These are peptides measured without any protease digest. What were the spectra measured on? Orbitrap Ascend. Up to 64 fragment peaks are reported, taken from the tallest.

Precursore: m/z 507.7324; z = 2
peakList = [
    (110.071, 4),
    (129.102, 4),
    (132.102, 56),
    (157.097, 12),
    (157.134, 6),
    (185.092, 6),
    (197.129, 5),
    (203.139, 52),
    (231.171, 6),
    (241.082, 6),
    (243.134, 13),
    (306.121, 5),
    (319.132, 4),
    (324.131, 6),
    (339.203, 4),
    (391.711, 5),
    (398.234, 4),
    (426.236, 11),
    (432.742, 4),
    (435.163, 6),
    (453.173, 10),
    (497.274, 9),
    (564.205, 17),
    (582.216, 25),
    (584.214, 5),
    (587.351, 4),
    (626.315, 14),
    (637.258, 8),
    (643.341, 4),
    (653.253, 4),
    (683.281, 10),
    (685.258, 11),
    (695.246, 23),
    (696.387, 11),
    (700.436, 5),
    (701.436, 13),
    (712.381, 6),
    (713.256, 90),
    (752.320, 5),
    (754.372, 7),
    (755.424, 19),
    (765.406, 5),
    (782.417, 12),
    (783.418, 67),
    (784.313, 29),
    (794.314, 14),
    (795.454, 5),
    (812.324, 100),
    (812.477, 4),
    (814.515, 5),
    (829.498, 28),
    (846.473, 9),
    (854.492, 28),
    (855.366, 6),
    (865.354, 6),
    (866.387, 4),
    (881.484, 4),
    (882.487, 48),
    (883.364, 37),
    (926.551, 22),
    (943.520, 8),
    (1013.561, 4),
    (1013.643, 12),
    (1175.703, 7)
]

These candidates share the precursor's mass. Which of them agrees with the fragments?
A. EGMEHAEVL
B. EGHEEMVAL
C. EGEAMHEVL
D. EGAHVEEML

B = EGHEEMVAL.

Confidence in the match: 99%
Labelled peaks: b(7) = 812.324 | b(6) = 713.256 | y(1) = 132.102 | y(2) = 203.139 | b(8) = 883.364 | b(5) = 582.216 | b(6)-H2O = 695.246 | b(5)-H2O = 564.205 | b(7)-H2O = 794.314 | a(6) = 685.258 | b(4) = 453.173 | b(3) = 324.131 | a(8) = 855.366 | b(4)-H2O = 435.163 | b(8)-H2O = 865.354 | b(3)-H2O = 306.121 | imm H = 110.071